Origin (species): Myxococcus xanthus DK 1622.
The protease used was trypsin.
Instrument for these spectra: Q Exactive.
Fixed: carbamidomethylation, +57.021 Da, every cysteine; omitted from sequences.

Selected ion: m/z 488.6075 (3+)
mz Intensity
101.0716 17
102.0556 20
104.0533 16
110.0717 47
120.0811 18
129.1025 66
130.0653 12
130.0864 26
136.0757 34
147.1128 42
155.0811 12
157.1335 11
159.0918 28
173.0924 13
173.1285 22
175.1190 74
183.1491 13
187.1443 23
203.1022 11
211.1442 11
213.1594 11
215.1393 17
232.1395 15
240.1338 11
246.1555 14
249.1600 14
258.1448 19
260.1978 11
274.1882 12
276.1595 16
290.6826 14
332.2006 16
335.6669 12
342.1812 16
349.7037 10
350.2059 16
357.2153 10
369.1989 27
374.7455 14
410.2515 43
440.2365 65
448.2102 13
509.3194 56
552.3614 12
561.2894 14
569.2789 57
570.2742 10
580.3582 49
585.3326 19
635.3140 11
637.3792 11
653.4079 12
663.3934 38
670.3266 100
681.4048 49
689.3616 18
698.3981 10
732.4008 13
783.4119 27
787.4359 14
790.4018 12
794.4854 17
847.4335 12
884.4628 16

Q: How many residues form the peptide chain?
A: Length: 14 residues.

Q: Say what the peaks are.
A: y1 = 175.1190, y3 = 369.1989, y4 = 440.2365, y5 = 569.2789, y6 = 670.3266, y6^2 = 335.6669, y7 = 783.4119, y8 = 884.4628, b4 = 410.2515, b5 = 509.3194, b6 = 580.3582, b6^2 = 290.6826, b7 = 681.4048, b8 = 794.4854, b5-H2O^2 = 246.1555, b7-H2O = 663.3934, b7-H2O^2 = 332.2006, a6 = 552.3614, a7 = 653.4079, internal GP = 155.0811, internal AT = 173.0924, internal TL-CO = 187.1443, internal TL = 215.1393, Imm-E = 102.0556, Imm-H = 110.0717

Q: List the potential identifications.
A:
  RGPVVATLTEAGHR, 99%

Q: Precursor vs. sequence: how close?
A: The m/z calculates to 488.6074, so the error is +0.1 ppm.